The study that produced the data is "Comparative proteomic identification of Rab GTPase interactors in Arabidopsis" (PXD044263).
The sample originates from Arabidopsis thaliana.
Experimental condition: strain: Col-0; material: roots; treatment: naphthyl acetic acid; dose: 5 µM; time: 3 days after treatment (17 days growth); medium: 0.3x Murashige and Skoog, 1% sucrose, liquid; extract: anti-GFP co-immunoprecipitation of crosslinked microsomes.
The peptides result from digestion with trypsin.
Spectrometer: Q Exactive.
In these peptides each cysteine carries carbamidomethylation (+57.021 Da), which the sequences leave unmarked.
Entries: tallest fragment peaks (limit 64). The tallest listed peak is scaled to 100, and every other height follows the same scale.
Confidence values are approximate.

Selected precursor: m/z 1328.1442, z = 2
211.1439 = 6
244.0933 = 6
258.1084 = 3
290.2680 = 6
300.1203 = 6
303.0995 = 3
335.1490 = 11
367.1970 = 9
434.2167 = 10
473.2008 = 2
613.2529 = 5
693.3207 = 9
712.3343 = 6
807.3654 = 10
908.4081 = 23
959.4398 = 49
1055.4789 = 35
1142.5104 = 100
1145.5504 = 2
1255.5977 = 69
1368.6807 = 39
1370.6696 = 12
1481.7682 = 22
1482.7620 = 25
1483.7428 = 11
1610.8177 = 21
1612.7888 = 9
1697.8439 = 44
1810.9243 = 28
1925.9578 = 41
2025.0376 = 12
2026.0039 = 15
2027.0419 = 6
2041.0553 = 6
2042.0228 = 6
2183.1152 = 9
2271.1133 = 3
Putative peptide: AADQSGTVDLSELLLSFTNCVVCR
P(correct): 0.99
Formula: C111H183N31O40S2; Calculated mass: 2654.2680 Da; Precursor error: +2.2 ppm; Explained intensity: 78%; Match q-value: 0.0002; Stretches of unproven order: A1-D3, Q4-S5, G6-T7, C20-V21, C23-R24
Annotated peaks: {"DQ internal": 244.0933, "b3": 258.1084, "y2": 335.1490, "y3": 434.2167, "b5": 473.2008, "b7-H2O": 613.2529, "y5": 693.3207, "b8-H2O": 712.3343, "y6": 807.3654, "y7": 908.4081, "y8": 1055.4789, "y9": 1142.5104, "y10": 1255.5977, "y11": 1368.6807, "y12": 1481.7682, "y12 isotope": 1482.7620, "y13": 1610.8177, "y14": 1697.8439, "y15": 1810.9243, "y16": 1925.9578, "y17": 2025.0376, "y19": 2183.1152}